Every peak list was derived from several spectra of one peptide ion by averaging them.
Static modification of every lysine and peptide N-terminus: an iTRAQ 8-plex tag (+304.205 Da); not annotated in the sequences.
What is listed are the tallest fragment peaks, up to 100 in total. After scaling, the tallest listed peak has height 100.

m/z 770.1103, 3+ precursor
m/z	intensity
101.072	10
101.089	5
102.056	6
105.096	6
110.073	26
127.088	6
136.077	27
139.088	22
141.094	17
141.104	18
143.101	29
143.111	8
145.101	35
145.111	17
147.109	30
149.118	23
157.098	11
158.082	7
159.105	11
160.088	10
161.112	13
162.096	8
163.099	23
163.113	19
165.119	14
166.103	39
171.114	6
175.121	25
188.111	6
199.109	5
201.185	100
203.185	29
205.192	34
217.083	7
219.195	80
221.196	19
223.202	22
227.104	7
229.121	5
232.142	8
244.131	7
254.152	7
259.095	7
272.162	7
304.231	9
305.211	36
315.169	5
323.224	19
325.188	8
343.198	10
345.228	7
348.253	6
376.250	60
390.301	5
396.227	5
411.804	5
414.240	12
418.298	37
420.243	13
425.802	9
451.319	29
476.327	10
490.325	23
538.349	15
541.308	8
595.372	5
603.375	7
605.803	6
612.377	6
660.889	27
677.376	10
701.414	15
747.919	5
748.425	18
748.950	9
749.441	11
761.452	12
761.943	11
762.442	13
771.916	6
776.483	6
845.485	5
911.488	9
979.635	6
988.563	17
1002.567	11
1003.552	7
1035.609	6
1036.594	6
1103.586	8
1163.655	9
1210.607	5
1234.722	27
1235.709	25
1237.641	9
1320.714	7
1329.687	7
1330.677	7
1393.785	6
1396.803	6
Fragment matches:
  102.056 immonium E
  136.077 immonium Y
  305.211 intact tag
  390.301 a1
  418.298 b1
  425.802 b2^2
  451.319 y1
  490.325 b3^2
  538.349 y2
  603.375 b5^2
  660.889 b6^2
  701.414 y3
  747.919 b8^2
  979.635 b3
  988.563 y6
  1103.586 y7
  1329.687 y9
  1330.677 y9 M+1
Proposed sequence: LKEPEN(deam)SSIYSK
Assignment confidence: 0.99
Modified residues: deamidation on N6; Molecular formula: C82[13C]21H170N23[15N]3O32; Calculated mass: 2307.3090 Da; Matched intensity: 19%; Bond coverage: 9 of 11; From protein: Serine/threonine kinase YeaG (yeaG, P0ACY3); Position in protein: 373-384; Species: Escherichia coli; Order not fixed by the main ion series: P4-E5

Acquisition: Sample origin: Escherichia coli. Fragmented by HCD.